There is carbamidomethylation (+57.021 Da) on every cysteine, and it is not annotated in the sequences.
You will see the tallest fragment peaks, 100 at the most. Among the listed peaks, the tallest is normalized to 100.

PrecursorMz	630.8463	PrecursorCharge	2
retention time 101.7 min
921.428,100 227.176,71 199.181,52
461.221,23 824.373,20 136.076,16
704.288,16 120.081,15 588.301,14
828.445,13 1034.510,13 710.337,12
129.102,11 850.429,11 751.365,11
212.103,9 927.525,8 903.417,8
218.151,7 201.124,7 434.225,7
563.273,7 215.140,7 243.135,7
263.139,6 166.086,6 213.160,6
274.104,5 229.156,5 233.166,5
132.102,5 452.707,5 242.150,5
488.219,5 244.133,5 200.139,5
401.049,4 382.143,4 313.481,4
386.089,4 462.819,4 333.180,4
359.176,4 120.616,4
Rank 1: LLIPNFETDAK
Match probability: 99%
Chemical formula: C58H93N13O18
Monoisotopic mass: 1259.6762 Da
Intensity explained: 71%
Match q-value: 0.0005
Taxon: Danio rerio
Neutral mass: 1259.678 Da
Peptide ends: one end was not made by the enzyme
Stretches of unproven order: A10-K11
Explained peaks:
  218.15 y2+
  333.18 y3+
  434.23 y4+
  563.27 y5+
  710.34 y6+
  824.37 y7+
  921.43 y8+
  461.22 y8++
  1034.51 y9+
  227.18 b2+
  129.10 y1-H2O+
  200.14 y2-H2O+
  201.12 y2-NH3+
  903.42 y8-H2O+
  452.71 y8-NH3++
  199.18 a2+
  212.10 internal PN
  488.22 internal PNFE
  704.29 internal PNFETD
  120.08 Imm-F

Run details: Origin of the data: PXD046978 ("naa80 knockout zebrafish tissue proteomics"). The biological source of the sample is Danio rerio. Conditions of this sample: material: gut; genotype: wild type. The digestion used trypsin. Mass spectrometer: Orbitrap Exploris 480. Fragmentation method: HCD.